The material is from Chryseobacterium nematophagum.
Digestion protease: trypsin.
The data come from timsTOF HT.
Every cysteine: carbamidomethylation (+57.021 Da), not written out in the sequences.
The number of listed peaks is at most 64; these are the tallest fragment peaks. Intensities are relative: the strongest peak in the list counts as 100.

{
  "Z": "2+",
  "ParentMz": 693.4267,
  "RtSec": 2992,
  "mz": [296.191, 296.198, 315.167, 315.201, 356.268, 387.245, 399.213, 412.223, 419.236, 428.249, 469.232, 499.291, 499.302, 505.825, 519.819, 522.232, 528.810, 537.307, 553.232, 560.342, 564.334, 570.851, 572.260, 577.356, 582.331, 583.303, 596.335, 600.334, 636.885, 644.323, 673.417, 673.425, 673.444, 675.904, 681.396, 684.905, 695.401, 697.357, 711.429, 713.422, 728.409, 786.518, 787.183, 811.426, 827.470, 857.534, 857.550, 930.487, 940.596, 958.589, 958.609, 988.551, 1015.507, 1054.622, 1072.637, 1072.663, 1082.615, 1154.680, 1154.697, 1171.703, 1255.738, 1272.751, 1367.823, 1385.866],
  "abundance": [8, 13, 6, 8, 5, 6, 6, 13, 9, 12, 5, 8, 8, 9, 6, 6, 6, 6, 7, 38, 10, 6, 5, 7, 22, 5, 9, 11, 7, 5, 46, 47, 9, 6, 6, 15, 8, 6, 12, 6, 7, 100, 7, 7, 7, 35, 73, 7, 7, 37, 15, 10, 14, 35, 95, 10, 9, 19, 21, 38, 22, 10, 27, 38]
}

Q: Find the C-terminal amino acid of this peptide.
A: Residue: lysine (K).

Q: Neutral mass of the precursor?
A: It comes to 1384.839 Da, via (m/z − 1.00728) × 2.

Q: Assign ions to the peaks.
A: 296.198 [b3-H2O]; 315.167 [int TVN]; 428.249 [b4]; 560.342 [y5]; 577.356 [y11-H2O++]; 582.331 [b6-H2O]; 583.303 [b6-NH3]; 600.334 [b6]; 636.885 [y12++]; 673.425 [y6]; 684.905 [p-NH3++]; 695.401 [b7-H2O]; 713.422 [b7]; 786.518 [y7]; 857.550 [y8]; 940.596 [y9-H2O]; 958.589 [y9]; 1054.622 [y10-H2O]; 1072.637 [y10]; 1154.680 [y11-NH3]; 1171.703 [y11]; 1255.738 [y12-NH3]; 1272.751 [y12]

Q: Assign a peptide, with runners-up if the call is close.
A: ITVNTAIISNIVK, near certain, 99%

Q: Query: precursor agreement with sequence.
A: That is an error of +7.1 ppm, since the calculated m/z is 693.4218.

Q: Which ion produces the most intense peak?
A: For m/z 786.518, the assignment is y7: the last 7 residues (IISNIVK), charge 1+.

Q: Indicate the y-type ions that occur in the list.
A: y5, y6, y7, y8, y9, y10, y11 and y12.

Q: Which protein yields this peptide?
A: Putative auto-transporter adhesin head GIN domain-containing protein (D1632_05585, A0A3M7LCZ9), residues 76 to 88 (shared; other genes: 1).